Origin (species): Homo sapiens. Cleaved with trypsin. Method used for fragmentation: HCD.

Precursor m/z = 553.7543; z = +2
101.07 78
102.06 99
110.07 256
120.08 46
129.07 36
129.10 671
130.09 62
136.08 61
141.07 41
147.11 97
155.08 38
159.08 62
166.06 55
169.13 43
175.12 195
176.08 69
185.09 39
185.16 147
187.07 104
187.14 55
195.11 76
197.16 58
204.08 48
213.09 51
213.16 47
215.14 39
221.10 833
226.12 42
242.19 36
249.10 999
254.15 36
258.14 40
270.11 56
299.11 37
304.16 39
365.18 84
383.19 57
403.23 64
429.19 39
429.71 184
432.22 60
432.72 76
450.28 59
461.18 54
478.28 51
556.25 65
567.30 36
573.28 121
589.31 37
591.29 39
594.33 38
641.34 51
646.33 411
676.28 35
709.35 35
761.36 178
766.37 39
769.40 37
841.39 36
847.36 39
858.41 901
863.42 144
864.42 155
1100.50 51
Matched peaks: 175.12 = y1 +R | 304.16 = y2 +E | 403.23 = y3 +V | 589.31 = y4 +W | 646.33 = y5 +G | 761.36 = y6 +D | 858.41 = y7 +P | 429.71 = y7(2+) | 249.10 = b2 +[-17.0265]-QH | 461.18 = b4 +PD | 841.39 = y7-NH3 | 221.10 = a2 | 185.09 = internal-PD-CO | 213.09 = internal-PD | 270.11 = internal-PDG | 101.07 = immonium Q | 102.06 = immonium E | 110.07 = immonium H
Proposed sequence: [-17.0265]-QHPDGWVER 99%
Mods: cyclisation to pyroglutamate on the N-terminus
Formula: C49H67N15O15
Error: -0.1 ppm
Bond coverage: 7 of 8